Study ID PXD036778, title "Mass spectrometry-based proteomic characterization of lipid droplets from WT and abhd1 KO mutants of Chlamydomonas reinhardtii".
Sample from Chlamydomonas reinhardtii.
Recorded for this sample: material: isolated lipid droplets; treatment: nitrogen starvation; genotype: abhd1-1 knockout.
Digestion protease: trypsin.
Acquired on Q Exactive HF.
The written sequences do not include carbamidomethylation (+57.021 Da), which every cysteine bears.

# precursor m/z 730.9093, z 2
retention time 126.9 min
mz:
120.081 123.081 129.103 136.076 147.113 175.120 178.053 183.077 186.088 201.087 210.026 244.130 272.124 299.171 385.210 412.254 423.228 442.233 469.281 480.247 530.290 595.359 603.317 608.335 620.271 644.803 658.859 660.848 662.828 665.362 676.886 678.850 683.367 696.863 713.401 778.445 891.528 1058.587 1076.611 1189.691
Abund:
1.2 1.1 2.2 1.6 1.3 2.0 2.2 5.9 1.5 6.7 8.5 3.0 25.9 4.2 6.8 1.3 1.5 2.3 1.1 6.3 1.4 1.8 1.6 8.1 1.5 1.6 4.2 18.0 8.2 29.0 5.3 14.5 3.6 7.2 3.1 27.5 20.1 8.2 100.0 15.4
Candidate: [Acetyl]-SAAIGQLLGKGFEK [0.99]
Modifications: acetylation on the N-terminus; Formula: C66H109N17O20; Monoisotopic mass: 1459.8035 Da; Precursor error: +0.4 ppm; Matched intensity: 78%; Taxon: Chlamydomonas reinhardtii
Annotated peaks:
- 1076.61: y10
- 665.36: y6
- 778.45: y7
- 272.12: b3
- 891.53: y8
- 1189.69: y11
- 1058.59: y10-H2O
- 608.34: y5
- 385.21: b4
- 201.09: b2
- 480.25: y4
- 183.08: b2-H2O
- 299.17: internal IGQ
- 683.37: b7
- 244.13: a3
- 442.23: b5
- 129.10: y1-H2O
- 595.36: y11++
- 423.23: y3
- 186.09: internal GQ
- 530.29: y10-NH3++
- 147.11: y1
- 412.25: internal IGQL
- 120.08: imm. F